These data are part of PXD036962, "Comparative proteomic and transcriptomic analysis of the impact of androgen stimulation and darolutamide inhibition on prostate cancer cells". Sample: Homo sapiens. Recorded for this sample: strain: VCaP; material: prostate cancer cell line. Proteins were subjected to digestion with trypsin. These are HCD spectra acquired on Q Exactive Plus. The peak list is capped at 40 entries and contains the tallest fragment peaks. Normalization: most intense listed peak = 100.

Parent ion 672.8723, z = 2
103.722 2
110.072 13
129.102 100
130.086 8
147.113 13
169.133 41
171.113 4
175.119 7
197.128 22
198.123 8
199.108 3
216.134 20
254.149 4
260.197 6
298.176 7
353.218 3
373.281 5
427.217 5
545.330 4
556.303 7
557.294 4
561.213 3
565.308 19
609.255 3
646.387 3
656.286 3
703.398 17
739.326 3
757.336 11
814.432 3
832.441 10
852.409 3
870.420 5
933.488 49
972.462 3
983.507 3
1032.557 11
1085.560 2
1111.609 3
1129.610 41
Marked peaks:
- 147.113: y1
- 260.197: y2
- 373.281: y3
- 545.330: y5
- 703.398: y7
- 832.441: y8
- 933.488: y9
- 1032.557: y10
- 1129.610: y11
- 565.308: y11^2
- 216.134: b2
- 972.462: b10
- 129.102: y1-H2O
- 130.086: y1-NH3
- 814.432: y8-H2O
- 1111.609: y11-H2O
- 556.303: y11-H2O^2
- 198.123: b2-H2O
- 199.108: b2-NH3
- 169.133: int PV-CO
- 197.128: int PV
- 298.176: int PVT
- 427.217: int PVTE
Proposed peptide: SKPVTEGTGDIIK
ID confidence: secure, 99%
Lower-ranked matches: -
Formula: C58H101N15O21
Error: +0.3 ppm
Bond coverage: 9 of 12
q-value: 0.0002
Residues the ladder does not order: S1-K2, G7-T8, G9-D10